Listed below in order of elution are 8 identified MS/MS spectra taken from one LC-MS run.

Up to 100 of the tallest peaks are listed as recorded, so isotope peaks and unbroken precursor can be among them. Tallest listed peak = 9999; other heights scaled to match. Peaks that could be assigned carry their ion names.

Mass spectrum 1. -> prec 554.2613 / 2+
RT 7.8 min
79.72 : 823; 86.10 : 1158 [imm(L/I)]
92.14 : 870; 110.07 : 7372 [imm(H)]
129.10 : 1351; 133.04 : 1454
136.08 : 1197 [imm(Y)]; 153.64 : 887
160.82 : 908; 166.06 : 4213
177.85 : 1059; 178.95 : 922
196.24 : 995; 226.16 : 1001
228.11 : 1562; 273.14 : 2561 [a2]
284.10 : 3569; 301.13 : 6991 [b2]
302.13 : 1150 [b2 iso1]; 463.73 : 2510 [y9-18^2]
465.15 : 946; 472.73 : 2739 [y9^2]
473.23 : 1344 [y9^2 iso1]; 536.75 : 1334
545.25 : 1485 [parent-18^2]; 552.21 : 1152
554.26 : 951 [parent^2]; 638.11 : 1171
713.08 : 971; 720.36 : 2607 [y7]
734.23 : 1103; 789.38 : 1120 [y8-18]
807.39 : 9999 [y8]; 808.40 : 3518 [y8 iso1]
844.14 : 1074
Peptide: YHSSGNLSSR
Reliability: 90%
PTMs: none | Chemical formula: C45H70N16O17

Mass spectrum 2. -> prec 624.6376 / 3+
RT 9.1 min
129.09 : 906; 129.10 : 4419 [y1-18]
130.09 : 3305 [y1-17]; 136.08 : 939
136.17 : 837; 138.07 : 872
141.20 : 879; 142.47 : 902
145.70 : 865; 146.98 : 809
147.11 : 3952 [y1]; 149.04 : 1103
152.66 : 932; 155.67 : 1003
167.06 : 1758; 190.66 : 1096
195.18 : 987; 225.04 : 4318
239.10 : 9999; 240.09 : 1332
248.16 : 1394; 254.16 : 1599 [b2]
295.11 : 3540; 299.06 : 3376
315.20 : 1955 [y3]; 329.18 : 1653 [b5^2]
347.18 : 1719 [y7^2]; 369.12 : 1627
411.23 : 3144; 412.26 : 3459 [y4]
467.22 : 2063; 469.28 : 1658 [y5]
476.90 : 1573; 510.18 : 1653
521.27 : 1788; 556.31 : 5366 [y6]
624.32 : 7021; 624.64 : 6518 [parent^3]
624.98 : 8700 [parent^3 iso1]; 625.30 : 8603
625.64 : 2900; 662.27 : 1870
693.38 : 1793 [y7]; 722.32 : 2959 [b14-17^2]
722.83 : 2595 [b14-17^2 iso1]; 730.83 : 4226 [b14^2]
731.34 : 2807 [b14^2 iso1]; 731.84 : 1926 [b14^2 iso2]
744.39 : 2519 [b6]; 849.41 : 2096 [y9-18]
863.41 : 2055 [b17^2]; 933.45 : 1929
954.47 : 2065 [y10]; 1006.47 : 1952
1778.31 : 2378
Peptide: RPQFQSSSSSSHSGPPAK
Reliability: 99%
PTMs: none | Chemical formula: C78H122N26O28

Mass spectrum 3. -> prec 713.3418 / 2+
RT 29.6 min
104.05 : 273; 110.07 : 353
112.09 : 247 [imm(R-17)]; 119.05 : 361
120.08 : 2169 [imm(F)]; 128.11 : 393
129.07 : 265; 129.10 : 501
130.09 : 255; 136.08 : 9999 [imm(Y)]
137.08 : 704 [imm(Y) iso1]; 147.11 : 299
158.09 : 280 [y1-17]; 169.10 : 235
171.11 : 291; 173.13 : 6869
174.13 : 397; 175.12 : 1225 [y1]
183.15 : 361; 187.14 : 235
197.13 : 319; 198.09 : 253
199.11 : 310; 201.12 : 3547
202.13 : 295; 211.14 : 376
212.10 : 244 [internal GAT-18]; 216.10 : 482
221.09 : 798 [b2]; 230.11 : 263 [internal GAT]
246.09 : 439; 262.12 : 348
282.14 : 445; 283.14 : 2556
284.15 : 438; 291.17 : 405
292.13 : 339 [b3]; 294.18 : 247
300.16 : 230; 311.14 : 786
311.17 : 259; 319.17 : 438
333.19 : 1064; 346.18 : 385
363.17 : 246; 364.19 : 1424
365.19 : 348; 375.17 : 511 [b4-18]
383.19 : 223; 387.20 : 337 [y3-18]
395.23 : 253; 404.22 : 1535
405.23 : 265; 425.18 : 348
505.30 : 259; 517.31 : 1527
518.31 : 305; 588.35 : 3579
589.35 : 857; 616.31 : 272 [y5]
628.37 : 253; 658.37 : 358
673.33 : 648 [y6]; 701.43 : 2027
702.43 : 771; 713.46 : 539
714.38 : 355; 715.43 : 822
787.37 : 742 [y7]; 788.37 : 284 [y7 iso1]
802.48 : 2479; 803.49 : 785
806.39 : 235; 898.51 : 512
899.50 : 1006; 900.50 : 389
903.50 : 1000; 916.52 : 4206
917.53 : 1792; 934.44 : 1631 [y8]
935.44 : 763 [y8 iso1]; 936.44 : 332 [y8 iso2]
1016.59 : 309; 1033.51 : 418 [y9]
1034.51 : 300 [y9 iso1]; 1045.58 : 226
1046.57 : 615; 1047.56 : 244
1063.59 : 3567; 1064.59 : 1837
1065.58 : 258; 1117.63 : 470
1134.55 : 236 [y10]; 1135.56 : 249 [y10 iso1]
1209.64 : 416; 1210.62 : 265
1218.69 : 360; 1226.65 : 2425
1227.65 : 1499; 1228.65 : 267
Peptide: YGATVFNGPNTER
Reliability: 99%
PTMs: none | Chemical formula: C62H92N18O21
Probable second peptide in the scan: SIYFNTLALAGTR (2+), giving b2 201.12, y3 333.19, b3 364.19, y4 404.22, y5 517.31, y6 588.35, y7 701.43, y8 802.48, y9 916.52, y10 1063.59, y11 1226.65

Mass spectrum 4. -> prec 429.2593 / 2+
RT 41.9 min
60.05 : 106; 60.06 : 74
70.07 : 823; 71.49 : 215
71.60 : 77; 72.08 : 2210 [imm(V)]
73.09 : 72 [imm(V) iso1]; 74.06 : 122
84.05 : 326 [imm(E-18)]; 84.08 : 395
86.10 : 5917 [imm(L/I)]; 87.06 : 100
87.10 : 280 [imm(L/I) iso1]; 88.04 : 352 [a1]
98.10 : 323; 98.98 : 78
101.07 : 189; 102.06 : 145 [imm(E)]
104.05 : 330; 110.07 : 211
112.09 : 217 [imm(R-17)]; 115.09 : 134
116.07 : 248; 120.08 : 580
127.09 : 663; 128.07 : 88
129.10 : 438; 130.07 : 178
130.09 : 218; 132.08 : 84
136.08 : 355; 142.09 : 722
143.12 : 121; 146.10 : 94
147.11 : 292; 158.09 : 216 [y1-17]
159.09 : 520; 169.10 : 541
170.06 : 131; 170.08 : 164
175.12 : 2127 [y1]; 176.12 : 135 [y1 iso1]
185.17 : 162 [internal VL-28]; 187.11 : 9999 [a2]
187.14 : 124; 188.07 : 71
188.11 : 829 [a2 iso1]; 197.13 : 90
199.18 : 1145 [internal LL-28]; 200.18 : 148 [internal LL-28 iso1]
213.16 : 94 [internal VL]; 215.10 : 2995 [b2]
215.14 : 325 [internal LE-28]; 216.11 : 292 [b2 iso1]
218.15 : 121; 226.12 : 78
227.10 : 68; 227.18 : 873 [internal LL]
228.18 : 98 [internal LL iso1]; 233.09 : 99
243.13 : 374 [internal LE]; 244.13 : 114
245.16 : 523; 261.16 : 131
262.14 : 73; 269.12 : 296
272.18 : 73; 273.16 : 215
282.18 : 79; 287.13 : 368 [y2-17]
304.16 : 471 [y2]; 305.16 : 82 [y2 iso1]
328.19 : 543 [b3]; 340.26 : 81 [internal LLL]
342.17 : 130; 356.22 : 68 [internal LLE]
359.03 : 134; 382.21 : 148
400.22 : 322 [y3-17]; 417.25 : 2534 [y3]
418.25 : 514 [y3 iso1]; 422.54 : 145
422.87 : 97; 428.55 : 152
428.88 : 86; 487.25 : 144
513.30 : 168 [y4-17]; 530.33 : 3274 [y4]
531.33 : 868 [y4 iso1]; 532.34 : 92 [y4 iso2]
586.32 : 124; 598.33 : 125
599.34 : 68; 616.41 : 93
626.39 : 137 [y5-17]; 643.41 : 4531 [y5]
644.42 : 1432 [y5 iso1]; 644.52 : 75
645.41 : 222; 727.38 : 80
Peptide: DVLLLER
Reliability: 99%
PTMs: none | Chemical formula: C38H68N10O12

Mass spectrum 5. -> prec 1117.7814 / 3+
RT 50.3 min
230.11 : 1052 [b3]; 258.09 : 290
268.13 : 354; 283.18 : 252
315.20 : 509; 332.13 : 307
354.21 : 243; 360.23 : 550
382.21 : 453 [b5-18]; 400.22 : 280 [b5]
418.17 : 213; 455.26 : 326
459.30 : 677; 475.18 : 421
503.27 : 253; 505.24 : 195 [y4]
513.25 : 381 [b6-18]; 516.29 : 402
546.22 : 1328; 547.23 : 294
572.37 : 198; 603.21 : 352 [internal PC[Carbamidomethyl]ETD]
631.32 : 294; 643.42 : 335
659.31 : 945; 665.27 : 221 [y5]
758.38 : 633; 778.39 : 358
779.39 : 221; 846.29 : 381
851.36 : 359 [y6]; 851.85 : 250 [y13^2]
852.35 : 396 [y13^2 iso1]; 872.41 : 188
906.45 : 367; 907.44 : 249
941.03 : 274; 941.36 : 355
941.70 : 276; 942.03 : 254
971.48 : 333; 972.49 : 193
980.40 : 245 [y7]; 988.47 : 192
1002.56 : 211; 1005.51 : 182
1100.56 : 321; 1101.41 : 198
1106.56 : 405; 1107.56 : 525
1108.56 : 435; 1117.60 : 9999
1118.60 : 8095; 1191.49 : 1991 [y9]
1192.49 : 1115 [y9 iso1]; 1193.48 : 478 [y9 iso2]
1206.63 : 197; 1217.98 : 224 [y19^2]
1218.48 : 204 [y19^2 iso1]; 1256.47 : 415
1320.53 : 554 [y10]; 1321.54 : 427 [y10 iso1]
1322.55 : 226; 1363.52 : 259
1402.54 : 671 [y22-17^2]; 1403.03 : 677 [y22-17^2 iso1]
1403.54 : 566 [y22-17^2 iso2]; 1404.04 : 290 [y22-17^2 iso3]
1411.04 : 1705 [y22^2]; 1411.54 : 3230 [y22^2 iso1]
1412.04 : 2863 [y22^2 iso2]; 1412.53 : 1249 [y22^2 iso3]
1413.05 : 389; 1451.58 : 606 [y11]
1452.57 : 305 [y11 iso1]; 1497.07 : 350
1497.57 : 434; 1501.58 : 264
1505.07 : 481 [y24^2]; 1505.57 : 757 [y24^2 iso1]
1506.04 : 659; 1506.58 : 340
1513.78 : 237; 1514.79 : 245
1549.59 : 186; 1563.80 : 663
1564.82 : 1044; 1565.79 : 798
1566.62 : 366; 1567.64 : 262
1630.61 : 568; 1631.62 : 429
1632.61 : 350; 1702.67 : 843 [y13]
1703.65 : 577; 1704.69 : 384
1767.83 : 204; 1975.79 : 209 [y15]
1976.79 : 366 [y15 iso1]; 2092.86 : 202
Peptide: TAGIGMPC[Carbamidomethyl]ETDQDC[Carbamidomethyl]IHNMEPNEWC[Carbamidomethyl]NSER
Reliability: 99%
PTMs: carbamidomethylation on C8, carbamidomethylation on C14 and carbamidomethylation on C24 | Chemical formula: C133H203N41O51S5

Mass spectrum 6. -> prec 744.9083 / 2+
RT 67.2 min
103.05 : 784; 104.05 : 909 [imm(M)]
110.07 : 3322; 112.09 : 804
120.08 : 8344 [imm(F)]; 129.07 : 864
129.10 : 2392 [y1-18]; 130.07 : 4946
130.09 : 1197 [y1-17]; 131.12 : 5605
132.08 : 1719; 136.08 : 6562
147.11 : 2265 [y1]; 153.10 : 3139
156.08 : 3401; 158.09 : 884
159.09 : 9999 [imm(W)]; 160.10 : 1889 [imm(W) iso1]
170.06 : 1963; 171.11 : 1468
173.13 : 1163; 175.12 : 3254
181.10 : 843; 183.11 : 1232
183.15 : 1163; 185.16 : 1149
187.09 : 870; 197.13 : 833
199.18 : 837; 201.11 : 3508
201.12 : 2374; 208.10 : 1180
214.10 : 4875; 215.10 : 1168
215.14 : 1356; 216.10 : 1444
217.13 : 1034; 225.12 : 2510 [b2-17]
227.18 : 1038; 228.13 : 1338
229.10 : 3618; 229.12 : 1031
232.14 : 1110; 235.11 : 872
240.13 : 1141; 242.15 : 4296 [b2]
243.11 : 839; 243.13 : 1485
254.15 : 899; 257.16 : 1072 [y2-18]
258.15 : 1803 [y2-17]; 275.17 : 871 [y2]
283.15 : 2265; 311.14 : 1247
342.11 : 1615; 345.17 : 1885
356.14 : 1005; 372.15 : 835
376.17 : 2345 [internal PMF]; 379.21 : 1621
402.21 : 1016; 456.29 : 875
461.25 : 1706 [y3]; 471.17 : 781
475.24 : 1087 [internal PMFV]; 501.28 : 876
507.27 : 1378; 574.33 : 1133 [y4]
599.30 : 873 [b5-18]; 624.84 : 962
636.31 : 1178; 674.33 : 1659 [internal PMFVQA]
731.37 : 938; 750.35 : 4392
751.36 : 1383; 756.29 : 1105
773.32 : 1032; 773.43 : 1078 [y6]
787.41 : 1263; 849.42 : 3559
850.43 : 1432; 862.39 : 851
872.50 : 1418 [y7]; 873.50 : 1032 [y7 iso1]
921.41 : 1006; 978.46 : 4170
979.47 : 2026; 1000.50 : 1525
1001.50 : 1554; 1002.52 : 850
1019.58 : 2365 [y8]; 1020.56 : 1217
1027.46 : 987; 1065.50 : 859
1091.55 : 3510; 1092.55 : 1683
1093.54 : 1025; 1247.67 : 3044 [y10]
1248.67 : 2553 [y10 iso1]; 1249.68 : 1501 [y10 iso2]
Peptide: LQPMFVQALWQK
Reliability: 99%
PTMs: none | Chemical formula: C71H109N17O16S
Probable second peptide in the scan: WNTENQLGTVIEVNEQFGR (3+), giving y1 175.12, y2 232.14, y3 379.21, y4 507.27, y5 636.31, y6 750.35, b6 773.32, y7 849.42, y8 978.46, y9 1091.55

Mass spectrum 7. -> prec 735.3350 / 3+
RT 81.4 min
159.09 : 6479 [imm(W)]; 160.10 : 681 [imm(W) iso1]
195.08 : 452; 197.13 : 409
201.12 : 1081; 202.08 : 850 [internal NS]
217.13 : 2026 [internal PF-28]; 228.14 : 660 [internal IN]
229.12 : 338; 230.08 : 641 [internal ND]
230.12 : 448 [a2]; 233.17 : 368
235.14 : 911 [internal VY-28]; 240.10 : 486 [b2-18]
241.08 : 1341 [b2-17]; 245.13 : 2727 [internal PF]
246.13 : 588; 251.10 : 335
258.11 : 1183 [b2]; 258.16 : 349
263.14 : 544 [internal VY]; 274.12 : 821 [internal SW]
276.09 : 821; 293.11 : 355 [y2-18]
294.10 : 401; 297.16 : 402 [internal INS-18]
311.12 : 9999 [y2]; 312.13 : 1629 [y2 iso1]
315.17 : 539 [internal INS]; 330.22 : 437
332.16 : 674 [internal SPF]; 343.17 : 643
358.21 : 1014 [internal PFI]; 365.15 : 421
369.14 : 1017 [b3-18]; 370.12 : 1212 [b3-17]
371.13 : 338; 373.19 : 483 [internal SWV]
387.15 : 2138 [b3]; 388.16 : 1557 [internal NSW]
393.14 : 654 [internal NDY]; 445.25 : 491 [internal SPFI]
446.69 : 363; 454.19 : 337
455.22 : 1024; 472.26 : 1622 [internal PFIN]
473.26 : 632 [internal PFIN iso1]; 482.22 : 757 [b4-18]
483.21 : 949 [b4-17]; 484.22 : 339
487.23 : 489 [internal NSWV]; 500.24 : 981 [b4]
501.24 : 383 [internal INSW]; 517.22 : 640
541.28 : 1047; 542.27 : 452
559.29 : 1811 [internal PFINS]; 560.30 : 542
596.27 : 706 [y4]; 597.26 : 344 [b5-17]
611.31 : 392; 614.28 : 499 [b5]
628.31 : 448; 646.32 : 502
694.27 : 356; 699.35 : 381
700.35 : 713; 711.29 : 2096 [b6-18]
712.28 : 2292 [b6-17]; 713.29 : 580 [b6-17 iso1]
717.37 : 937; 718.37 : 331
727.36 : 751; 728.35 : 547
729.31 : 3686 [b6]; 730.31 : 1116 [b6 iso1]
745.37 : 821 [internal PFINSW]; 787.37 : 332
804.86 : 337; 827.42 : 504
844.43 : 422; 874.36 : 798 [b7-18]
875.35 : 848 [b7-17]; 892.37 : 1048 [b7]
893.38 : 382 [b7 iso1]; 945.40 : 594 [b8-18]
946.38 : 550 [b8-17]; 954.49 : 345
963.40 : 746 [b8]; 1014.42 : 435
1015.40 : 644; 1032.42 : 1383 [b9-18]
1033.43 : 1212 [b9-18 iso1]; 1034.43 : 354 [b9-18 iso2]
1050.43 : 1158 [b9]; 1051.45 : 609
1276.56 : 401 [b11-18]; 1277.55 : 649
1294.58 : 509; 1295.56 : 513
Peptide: QEEINDYASPFINSWVYE
Reliability: 99%
PTMs: none | Chemical formula: C101H138N22O34

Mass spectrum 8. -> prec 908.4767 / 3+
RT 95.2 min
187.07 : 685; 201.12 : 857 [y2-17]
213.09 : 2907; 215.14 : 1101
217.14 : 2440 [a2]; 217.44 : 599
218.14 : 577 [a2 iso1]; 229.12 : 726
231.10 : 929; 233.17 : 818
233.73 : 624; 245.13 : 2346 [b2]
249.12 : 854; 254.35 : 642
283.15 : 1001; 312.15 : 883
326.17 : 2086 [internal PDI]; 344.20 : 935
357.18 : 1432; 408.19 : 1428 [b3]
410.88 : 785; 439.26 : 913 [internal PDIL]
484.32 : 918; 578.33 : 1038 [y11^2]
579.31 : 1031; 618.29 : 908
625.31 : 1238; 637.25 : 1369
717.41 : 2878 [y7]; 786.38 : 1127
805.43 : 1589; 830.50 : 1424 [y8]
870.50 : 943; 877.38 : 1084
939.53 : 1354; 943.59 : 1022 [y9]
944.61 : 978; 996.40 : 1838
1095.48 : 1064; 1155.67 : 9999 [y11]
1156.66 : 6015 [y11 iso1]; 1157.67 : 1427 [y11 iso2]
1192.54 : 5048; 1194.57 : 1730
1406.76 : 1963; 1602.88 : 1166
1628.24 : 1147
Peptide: MIYFESIANPTMAVPDILGTIEVAK
Reliability: 90%
PTMs: none | Chemical formula: C124H199N27O37S2

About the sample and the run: Proteolytic enzyme: trypsin. Peptide fragmentation: HCD.